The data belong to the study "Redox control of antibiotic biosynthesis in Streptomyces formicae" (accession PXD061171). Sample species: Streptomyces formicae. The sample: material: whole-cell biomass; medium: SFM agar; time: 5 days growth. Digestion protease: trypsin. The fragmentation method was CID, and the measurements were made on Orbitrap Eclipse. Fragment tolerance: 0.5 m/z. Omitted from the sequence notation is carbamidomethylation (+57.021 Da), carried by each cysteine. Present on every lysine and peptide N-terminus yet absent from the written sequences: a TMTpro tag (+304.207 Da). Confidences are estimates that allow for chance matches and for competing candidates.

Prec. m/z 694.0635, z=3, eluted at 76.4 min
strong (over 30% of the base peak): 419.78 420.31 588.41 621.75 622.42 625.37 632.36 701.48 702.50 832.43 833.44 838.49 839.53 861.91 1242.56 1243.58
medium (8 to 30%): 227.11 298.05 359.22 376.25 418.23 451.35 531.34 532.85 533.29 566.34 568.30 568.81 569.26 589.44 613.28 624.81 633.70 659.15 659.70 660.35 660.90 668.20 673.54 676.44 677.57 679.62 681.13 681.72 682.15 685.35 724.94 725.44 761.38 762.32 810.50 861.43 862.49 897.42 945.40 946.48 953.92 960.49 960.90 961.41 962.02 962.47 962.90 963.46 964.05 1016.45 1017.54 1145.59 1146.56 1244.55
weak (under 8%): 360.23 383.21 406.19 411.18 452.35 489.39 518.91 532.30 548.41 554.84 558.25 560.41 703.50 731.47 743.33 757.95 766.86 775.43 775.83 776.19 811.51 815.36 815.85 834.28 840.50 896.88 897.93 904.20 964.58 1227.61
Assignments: 359.22 [y3 +ALR], 531.34 [y5 +GD], 632.36 [y6 +T], 761.38 [y7 +E], 832.43 [y8 +A], 945.40 [y9 +L], 1016.45 [y10 +A], 1145.59 [y11 +E], 1242.56 [y12 +P], 621.75 [y12++], 418.23 [b1 +I], 489.39 [b2 +A], 588.41 [b3 +V], 701.48 [b4 +I], 838.49 [b5 +H], 419.78 [b5++], 532.85 [b7++ +PE], 568.81 [b8++ +A], 625.37 [b9++ +L], 660.35 [b10++ +A], 724.94 [b11++ +E], 775.43 [b12++ +T], 861.91 [b14++ +GD], 743.33 [y7-H2O], 815.36 [y8-NH3], 560.41 [a3], 360.23 [y3 isotope], 589.44 [b3 isotope], 702.50 [b4 isotope], 839.53 [b5 isotope]
Candidate sequences:
1. IAVIHPEALAETGDALR - high, 99%
Mass error: +1.8 ppm
Intensity explained: 46%
Bonds covered: 13 of 16
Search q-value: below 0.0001
Protein: 3-dehydroquinate synthase (aroB, A0A291Q465)
Residues: 44-60